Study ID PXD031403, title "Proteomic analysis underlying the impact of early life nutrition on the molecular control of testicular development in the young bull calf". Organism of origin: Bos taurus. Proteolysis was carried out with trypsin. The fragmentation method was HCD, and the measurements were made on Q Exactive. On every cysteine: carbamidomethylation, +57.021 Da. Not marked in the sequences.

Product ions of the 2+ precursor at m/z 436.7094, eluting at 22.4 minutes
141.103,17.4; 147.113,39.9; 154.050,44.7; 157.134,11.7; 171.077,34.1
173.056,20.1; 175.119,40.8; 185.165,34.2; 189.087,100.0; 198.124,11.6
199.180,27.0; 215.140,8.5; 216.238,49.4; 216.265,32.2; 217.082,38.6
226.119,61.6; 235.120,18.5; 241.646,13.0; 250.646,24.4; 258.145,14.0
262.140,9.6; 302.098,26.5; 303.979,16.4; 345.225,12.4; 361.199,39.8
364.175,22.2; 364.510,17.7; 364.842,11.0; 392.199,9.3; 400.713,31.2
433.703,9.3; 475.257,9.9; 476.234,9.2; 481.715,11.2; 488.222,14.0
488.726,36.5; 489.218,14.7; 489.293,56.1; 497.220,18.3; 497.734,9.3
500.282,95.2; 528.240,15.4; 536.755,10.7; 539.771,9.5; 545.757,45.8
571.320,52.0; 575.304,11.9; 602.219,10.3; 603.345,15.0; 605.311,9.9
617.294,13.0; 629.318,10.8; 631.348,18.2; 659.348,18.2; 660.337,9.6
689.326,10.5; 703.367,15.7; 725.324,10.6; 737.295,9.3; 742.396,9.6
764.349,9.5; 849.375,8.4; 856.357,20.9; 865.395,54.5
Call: DGEAPLDR (probable)
Mods: none
Elemental formula: C35H57N11O15
Precursor error: +0.8 ppm
Matched intensity: 17%
Cleavages seen: 4 of 7
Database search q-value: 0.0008
Protein: Methyl-CpG binding domain protein 3 (MBD3, A0AAA9T4U1)
Precursor neutral mass: 871.404 Da
Order not shown by the fragments: D1-G2, P5-D7
Fragment ions: 173.056 -> b2, 175.119 -> y1, 250.646 -> y4++, 302.098 -> b3, 500.282 -> y4, 571.320 -> y5